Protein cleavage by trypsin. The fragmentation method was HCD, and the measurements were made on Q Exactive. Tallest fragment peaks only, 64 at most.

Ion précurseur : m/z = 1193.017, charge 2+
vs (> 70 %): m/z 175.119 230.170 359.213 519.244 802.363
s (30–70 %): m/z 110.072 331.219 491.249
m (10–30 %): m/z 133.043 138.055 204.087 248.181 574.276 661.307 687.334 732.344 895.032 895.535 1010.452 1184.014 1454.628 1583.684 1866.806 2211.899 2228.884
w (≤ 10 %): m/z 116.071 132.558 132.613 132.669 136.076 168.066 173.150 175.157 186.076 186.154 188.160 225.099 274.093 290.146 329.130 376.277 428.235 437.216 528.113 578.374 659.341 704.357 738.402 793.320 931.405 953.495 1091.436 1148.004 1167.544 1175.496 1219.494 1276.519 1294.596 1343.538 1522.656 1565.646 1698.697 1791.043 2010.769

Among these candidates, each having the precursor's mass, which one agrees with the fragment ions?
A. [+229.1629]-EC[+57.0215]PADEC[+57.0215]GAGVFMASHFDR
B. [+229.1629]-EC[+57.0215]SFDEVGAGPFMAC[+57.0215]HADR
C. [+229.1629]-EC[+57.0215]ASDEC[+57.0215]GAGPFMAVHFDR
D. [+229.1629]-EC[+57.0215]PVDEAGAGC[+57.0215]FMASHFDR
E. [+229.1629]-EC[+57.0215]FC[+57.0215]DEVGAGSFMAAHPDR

A fits best.

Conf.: 99%
What each peak is:
H immonium	110.072
C(cam) immonium	133.043
y1	175.119
internal SH	225.099
tag ion	230.170
y2	290.146
internal C[+57.0215]PA	329.130
a1	331.219
b1	359.213
y3	437.216
a2	491.249
b2	519.244
y4	574.276
a4	659.341
y5	661.307
b4	687.334
y6	732.344
b5	802.363
b6	931.405
y8	1010.452
b7	1091.436
precursor-H2O^2	1184.014
b9	1219.494
b10	1276.519
y12	1294.596
y13	1454.628
b12	1522.656
y14	1583.684
y15	1698.697
y17	1866.806